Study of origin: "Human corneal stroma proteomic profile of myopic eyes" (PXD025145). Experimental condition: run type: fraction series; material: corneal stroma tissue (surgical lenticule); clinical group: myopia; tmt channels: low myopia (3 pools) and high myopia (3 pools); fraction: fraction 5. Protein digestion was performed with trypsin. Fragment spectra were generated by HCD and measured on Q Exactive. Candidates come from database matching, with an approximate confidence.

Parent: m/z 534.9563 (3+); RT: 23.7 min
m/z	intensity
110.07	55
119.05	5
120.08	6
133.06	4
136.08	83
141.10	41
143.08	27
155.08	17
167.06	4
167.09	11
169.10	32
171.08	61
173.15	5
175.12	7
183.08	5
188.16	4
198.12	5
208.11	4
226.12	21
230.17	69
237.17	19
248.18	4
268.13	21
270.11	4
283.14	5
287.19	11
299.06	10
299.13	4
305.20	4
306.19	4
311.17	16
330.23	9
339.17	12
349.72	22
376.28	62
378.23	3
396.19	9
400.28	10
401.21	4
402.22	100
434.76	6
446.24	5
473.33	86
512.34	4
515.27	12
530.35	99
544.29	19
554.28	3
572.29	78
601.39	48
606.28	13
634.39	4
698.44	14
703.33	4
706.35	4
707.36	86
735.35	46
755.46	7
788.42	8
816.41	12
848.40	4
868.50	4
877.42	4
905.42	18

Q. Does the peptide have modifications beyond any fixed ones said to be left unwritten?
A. Yep: a TMT 6/10/11-plex tag on the N-terminus, oxidation on P3, oxidation on P6 and a TMT 6/10/11-plex tag on K12.

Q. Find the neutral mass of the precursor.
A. From (m/z − 1.00728) × 3 we get 1601.847 Da.

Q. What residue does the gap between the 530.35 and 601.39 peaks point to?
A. Difference 71.04, in line with alanine (A) (residue mass 71.04).

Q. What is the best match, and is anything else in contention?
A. [TMT6plex]-GDP[Oxidation]GYP[Oxidation]GPAGPK[TMT6plex], 0.90

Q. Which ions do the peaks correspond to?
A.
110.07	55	?
119.05	5	?
120.08	6	?
133.06	4	?
136.08	83	Y immonium
141.10	41	internal-PA-CO
143.08	27	internal-P[Oxidation]G-CO
155.08	17	internal-GP
167.06	4	?
167.09	11	?
169.10	32	internal-PA
171.08	61	internal-P[Oxidation]G
173.15	5	?
175.12	7	?
183.08	5	?
188.16	4	?
198.12	5	?
208.11	4	?
226.12	21	internal-GPA
230.17	69	cleaved tag
237.17	19	y2++
248.18	4	?
268.13	21	internal-P[Oxidation]GP
270.11	4	?
283.14	5	internal-GPAG
287.19	11	b1+
299.06	10	?
299.13	4	?
305.20	4	?
306.19	4	?
311.17	16	?
330.23	9	?
339.17	12	internal-P[Oxidation]GPA
349.72	22	y5++
376.28	62	y1+
378.23	3	y6++
396.19	9	internal-P[Oxidation]GPAG
400.28	10	?
401.21	4	?
402.22	100	b2+
434.76	6	y7++
446.24	5	?
473.33	86	y2+
512.34	4	y3-H2O+
515.27	12	b3+
530.35	99	y3+
544.29	19	a4+
554.28	3	b4-H2O+
572.29	78	b4+
601.39	48	y4+
606.28	13	?
634.39	4	?
698.44	14	y5+
703.33	4	?
706.35	4	?
707.36	86	a5+
735.35	46	b5+
755.46	7	y6+
788.42	8	?
816.41	12	?
848.40	4	b6+
868.50	4	y7+
877.42	4	a7+
905.42	18	b7+